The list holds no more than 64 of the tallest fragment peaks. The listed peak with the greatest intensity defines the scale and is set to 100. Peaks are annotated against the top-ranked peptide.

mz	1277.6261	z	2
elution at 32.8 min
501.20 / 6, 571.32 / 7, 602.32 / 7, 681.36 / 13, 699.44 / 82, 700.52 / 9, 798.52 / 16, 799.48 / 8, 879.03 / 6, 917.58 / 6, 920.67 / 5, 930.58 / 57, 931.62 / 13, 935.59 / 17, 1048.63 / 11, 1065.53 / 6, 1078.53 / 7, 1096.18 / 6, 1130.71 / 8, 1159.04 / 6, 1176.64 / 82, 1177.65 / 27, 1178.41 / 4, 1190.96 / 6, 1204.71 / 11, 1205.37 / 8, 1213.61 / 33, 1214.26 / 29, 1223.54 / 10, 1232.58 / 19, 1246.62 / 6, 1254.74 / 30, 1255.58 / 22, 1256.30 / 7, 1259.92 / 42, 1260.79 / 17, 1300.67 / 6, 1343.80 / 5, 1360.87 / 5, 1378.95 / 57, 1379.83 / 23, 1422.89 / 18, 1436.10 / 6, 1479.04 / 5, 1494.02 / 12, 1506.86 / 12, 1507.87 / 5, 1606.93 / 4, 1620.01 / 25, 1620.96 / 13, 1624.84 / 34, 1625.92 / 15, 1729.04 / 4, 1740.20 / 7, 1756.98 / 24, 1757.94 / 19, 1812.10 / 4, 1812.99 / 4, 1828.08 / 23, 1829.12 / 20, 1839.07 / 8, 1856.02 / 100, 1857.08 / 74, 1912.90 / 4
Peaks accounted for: 501.20 y4; 602.32 y5 +T; 699.44 y6 +P; 935.59 y8 +HV; 1048.63 y9 +L; 1378.95 y13; 1624.84 y15 +MD; 930.58 b8; 1176.64 b10 +MD; 1506.86 b14; 1620.01 b15 +L; 1756.98 b16 +H; 879.03 b16^2+; 1856.02 b17 +V; 1096.18 b20^2+ +PTH; 1204.71 b22^2+ +C(cam)G; 917.58 y8-H2O; 1360.87 y13-H2O; 1606.93 y15-H2O; 1246.62 b11-NH3; 1839.07 b17-NH3; 1729.04 a16; 1828.08 a17; 798.52 y7 or b7-NH3; 700.52 y6 isotope; 931.62 b8 isotope; 1177.65 b10 isotope; 1379.83 y13 isotope; 1507.87 b14 isotope; 1620.96 b15 isotope; 1625.92 y15 isotope; 1757.94 b16 isotope; 1857.08 b17 isotope
Rank 1: LRAPLTYDMDSTAALHVPTHC(cam)GK
P(correct): 0.99
Also possible: none found
Modified residues: carbamidomethylation on C21
Precursor error: -3.6 ppm
Explained intensity: 68%
Bond coverage: 10 of 22
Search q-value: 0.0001
Taxon: Trypanosoma brucei
Neutral mass: 2553.238 Da
Order not fixed by the main ion series: L1-D8, M9-D10, S11-A14, C21-G22

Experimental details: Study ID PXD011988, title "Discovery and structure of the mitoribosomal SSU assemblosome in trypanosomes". In terms of species, the sample is from Trypanosoma brucei brucei TREU927. The sample: strain: TREU927; material: affinity-purified mitoribosomal small subunit assembly intermediate. The enzyme used for digestion was trypsin. Spectrometer: LTQ Orbitrap Elite. The fragment scans are low resolution (about ±0.5 m/z).